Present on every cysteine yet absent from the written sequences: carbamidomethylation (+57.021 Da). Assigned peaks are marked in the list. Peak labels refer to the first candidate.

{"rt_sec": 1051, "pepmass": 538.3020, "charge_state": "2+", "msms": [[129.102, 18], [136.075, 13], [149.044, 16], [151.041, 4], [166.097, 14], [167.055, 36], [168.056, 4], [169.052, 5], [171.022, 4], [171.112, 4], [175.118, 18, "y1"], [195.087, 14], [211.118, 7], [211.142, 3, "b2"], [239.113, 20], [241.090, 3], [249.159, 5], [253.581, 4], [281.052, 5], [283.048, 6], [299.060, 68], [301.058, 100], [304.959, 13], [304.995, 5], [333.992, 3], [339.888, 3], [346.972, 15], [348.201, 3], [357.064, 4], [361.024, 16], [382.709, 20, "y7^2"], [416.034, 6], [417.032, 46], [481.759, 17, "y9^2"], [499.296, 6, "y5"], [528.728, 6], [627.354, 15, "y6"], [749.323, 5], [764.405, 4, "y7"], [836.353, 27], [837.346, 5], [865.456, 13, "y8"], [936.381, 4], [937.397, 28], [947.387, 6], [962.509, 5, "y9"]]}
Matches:
* IPTHQVGPAR (confidence 99%)
Modified residues: none
Chemical formula: C47H78N16O13
Calculated monoisotopic mass: 1074.5934 Da
Matched intensity: 16%
Bonds covered: 6 of 9

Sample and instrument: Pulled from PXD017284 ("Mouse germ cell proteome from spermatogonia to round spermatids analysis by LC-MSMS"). Sample source (organism): Mus musculus. Sample conditions: material: male germ cells; fraction: fraction 3. Protease used: trypsin. Spectra from Q Exactive HF, fragmentation method HCD.